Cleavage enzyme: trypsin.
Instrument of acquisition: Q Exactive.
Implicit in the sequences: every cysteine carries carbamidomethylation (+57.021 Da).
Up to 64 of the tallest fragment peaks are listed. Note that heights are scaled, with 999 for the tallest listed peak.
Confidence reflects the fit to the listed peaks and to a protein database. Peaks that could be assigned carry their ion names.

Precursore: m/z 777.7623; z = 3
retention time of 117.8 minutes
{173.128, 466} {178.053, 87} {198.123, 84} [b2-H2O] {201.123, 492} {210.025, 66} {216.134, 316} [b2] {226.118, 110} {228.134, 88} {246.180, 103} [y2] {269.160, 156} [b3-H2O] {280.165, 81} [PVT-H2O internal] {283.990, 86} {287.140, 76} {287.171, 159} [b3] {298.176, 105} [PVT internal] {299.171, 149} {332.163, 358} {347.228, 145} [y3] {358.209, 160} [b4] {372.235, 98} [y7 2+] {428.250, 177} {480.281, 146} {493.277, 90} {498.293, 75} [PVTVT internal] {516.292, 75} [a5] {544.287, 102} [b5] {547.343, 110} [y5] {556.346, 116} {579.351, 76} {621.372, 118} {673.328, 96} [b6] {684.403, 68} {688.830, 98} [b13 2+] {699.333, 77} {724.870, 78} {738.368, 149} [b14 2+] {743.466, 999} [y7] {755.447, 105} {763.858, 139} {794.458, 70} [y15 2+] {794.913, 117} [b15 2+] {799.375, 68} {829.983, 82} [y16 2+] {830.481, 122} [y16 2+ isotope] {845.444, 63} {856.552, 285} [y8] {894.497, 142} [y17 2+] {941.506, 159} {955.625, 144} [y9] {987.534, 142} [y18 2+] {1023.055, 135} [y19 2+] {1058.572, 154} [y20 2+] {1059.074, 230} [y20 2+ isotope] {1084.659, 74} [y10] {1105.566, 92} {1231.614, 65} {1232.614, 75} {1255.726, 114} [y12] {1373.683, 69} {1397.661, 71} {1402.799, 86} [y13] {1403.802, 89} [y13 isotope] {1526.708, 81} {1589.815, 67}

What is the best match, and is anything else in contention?
SKAAWEAGKFGNEVIPVTVTVK [0.99]
Further peaks fit a co-eluting peptide: TVMIPGPQLKPEEEYEEAQGEAQKPQLA, 4+, precursor 778.39. Ions: 201.123 = b2, 332.163 = b3, 428.250 = y4, 556.346 = y5, 684.403 = y6, 941.506 = y9